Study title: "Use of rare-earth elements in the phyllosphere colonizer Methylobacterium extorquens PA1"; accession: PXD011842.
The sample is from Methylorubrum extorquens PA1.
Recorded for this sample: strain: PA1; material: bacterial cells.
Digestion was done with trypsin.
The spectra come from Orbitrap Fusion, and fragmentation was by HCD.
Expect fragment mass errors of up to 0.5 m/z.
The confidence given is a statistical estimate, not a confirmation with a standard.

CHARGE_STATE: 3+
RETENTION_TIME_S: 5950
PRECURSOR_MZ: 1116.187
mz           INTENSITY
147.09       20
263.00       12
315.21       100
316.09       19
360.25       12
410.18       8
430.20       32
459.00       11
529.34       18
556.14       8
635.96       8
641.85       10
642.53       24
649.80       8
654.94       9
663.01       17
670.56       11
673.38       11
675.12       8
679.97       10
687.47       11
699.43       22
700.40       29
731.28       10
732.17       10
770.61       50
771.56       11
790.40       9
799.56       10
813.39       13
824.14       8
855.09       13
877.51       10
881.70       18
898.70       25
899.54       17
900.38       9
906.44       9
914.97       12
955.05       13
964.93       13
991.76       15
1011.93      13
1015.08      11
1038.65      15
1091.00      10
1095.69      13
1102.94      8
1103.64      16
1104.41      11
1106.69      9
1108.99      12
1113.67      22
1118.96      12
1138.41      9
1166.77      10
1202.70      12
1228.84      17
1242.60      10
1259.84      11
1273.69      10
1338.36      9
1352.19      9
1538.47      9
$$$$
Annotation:
147.09	y(1)
315.21	y(3)
430.20	y(4)
529.34	y(5)
642.53	y(6)
699.43	y(7)
770.61	y(8)
898.70	y(9)
1273.69	y(12)
1011.93	y(18)++
687.47	b(7)
906.44	b(17)++
771.56	y(8) 13C
899.54	y(9) 13C
Suggested sequence: ITDNGGETFGFNAQTEEYVDM[Oxidation]IQAGIVDPAK
Estimated confidence: 0.90
Not ruled out: nothing close
Intensity explained: 38%
Backbone bonds with an ion: 12 of 30
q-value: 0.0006
Precursor neutral mass: 3345.539 Da
Order taken from the database: I1-E7, T8-A13, Q14-E17, Y18-V19, D20-I22, P29-A30